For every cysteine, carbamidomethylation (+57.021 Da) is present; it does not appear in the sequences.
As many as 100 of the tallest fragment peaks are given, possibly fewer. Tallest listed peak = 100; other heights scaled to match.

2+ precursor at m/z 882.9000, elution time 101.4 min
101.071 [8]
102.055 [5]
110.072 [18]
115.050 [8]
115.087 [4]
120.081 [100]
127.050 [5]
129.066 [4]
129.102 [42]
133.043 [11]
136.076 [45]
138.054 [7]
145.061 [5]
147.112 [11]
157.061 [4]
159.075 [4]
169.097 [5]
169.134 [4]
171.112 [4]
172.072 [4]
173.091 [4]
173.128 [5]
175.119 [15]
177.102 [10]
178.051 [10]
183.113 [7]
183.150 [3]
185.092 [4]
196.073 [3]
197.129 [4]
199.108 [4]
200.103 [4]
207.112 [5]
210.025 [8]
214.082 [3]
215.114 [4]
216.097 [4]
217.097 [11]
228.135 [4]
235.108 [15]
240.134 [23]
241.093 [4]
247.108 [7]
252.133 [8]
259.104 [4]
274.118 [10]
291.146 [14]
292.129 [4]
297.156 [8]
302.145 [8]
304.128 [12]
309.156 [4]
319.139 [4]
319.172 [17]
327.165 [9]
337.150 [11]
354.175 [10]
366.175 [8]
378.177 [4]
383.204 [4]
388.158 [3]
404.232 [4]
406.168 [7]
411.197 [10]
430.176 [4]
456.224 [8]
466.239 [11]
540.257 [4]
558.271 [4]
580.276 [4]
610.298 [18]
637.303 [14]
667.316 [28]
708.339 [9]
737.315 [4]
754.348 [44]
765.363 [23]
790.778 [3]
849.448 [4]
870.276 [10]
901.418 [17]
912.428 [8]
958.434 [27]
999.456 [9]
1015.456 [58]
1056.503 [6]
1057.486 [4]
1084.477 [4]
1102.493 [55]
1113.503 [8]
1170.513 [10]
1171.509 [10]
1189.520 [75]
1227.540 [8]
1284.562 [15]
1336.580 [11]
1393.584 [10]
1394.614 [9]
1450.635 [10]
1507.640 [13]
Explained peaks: y3 +SRG at 319.172, y4 +F at 466.239, y6 +GS at 610.298, y7 +G at 667.316, y8 +S at 754.348, y9 +F at 901.418, y10 +G at 958.434, y11 +G at 1015.456, y12 +S at 1102.493, y13 +S at 1189.520, y14 +F at 1336.580, y16 +GG at 1450.635, y17 +G at 1507.640, b2 +GS at 145.061, y2-NH3 at 215.114, y3-NH3 at 302.145, y8-NH3 at 737.315, y12-H2O at 1084.477, y13-H2O at 1171.509, b2-H2O at 127.050, b3-H2O at 240.134, b4-H2O at 297.156, b5-H2O at 354.175, b6-H2O at 411.197, b7-H2O at 558.271, internal GG at 115.050, internal LG at 171.112, internal GGG at 172.072, internal FS-CO at 207.112, internal FS-H2O at 217.097, internal LGG at 228.135, internal FS at 235.108, internal GFS-H2O at 274.118, internal GFS at 292.129, internal GGGF at 319.139, F immonium at 120.081
Possible sequences:
  GSLGGGFSSGGFSGGSFSRG (very strong)
PTMs: none; Theoretical neutral mass: 1763.7863 Da; Matched intensity: 55%; Bond coverage: 14 of 19; Protein match: Keratin, type I cytoskeletal 10 (KRT10, P13645); Position in protein: 41-60; Order not fixed by the main ion series: G1-S2, G15-S16, S18-G20

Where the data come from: The analysed material came from Homo sapiens. Sample details: material: peripheral blood mononuclear cells; treatment: inflammatory stimulation plus dexamethasone; extract: cytoplasmic proteins. Tandem mass spectra were obtained by HCD.